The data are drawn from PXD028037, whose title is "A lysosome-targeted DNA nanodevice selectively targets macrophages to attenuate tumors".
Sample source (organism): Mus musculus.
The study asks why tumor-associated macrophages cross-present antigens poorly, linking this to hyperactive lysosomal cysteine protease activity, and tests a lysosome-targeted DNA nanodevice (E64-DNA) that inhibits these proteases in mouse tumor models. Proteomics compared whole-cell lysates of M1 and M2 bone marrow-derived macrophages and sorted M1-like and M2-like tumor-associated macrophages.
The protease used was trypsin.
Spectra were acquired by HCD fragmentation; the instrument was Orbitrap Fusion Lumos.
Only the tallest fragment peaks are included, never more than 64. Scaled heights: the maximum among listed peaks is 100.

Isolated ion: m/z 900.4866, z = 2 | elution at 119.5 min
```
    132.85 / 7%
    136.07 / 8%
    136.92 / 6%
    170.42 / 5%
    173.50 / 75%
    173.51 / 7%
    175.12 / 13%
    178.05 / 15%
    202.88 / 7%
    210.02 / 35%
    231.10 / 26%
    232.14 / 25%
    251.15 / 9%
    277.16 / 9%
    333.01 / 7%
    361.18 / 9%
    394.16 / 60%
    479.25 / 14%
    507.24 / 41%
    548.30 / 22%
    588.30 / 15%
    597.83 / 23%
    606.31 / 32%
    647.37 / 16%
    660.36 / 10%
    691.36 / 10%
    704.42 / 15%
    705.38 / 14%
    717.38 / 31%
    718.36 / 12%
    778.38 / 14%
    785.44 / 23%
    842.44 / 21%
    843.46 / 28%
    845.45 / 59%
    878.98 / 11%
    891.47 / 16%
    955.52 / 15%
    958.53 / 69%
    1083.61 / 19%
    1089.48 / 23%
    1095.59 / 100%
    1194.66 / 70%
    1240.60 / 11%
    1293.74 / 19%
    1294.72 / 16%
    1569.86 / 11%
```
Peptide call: TEYLVVHLQGSLVEGR
P(correct): 99%
Lower-ranked matches: none
Elemental formula: C80H130N22O25
Theoretical neutral mass: 1798.9577 Da
Precursor mass error: +0.5 ppm
Matched intensity: 71%
Protein: Aminopeptidase N (Anpep, P97449)
Location: 159-174
Residues the ladder does not order: T1-E2, S11-V13
Labelled peaks: y1+ +R 175.12; y2+ +G 232.14; y3+ +E 361.18; y6+ +SLV 660.36; y7+ +G 717.38; y8+ +Q 845.45; y9+ +L 958.53; y10+ +H 1095.59; y10++ 548.30; y11+ +V 1194.66; y11++ 597.83; y12+ +V 1293.74; y12++ 647.37; y14+ +YL 1569.86; y14++ 785.44; b2+ +TE 231.10; b3+ +Y 394.16; b4+ +L 507.24; b5+ +V 606.31; b6+ +V 705.38; b7+ +H 842.44; b8+ +L 955.52; b5-H2O+ 588.30; a4+ 479.25; prec-H2O++ 891.47; internal-HL 251.15; internal-YL 277.16; imm Y 136.07